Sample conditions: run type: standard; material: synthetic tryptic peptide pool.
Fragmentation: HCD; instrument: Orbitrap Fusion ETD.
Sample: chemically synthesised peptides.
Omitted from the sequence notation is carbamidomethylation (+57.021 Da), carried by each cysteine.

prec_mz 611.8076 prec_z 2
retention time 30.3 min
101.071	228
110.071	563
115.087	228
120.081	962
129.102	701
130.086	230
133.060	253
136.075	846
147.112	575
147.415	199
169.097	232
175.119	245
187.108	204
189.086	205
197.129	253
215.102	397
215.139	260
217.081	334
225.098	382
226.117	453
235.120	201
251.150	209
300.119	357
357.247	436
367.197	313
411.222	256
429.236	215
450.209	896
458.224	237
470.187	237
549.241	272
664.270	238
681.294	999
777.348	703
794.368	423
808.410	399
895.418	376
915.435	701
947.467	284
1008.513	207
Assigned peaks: 133.060 [y1], 681.294 [y6], 794.368 [y7], 895.418 [y8], 1008.513 [y9], 215.102 [b2], 429.236 [b4], 664.270 [y6-NH3], 777.348 [y7-NH3], 411.222 [b4-H2O], 187.108 [a2], 549.241 [int. PHNEA], 110.071 [H immonium]
Peptide: VDITLPHNEAN
Match probability: 0.98
Could also be: nothing close
PTMs: none
Monoisotopic mass: 1221.5990 Da
Explained intensity: 33%
Cleavages seen: 5 of 10